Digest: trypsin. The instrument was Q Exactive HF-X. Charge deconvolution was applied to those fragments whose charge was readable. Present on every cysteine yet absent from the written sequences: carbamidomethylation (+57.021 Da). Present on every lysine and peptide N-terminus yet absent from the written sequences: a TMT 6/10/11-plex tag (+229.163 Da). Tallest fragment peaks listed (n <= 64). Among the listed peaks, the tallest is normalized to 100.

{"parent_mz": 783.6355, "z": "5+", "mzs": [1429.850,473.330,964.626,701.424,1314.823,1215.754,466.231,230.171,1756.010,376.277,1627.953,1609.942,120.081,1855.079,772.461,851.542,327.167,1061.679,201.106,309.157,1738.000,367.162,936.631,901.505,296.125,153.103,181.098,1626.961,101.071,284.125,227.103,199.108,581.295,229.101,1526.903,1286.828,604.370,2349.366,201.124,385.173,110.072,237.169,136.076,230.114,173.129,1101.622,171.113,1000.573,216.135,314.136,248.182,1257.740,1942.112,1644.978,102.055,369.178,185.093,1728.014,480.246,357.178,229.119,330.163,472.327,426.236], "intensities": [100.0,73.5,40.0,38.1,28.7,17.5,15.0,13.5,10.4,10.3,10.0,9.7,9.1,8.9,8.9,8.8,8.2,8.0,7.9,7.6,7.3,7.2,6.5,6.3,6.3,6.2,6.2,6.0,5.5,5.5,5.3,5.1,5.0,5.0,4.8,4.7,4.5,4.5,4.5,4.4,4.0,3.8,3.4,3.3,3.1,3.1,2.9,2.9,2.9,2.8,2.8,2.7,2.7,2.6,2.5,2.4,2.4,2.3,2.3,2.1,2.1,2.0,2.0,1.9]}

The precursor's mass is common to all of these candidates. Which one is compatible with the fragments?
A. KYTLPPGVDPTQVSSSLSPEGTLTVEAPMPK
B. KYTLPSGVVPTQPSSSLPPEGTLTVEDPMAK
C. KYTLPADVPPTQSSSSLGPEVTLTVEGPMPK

A = KYTLPPGVDPTQVSSSLSPEGTLTVEAPMPK. b and y ions matched to peaks: 20 for A, 4 for B and 8 for C.

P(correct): 99%
What each peak is: 101.07 imm. Q, 102.06 imm. E, 136.08 imm. Y, 171.11 PT-CO internal, 173.13 SL-CO internal, 181.10 PT-H2O internal, 185.09 SP internal, 199.11 PT internal, 201.11 PM-CO internal, 201.12 SL internal, 227.10 PE internal, 229.10 PM internal, 229.12 VE internal, 230.11 TQ internal, 230.17 whole tag, 237.17 y2++, 284.13 PEG internal, 296.13 DPT-H2O internal, 309.16 PTQ-H2O internal, 314.14 DPT internal, 327.17 PTQ internal, 369.18 PGVD internal, 376.28 y1+, 385.17 PEGT internal, 426.24 PTQV internal, 466.23 PPGVD internal, 473.33 y2+, 604.37 y3+, 701.42 y4+, 772.46 y5+, 851.54 b3+, 901.51 y6+, 936.63 a4+, 964.63 b4+, 1000.57 y7+, 1061.68 b5+, 1101.62 y8+, 1215.75 b7+, 1286.83 a8+, 1314.82 b8+, 1429.85 b9+, 1526.90 b10+, 1609.94 b11-H2O+, 1627.95 b11+, 1728.01 a12+, 1738.00 b12-H2O+, 1756.01 b12+, 1855.08 b13+, 1942.11 b14+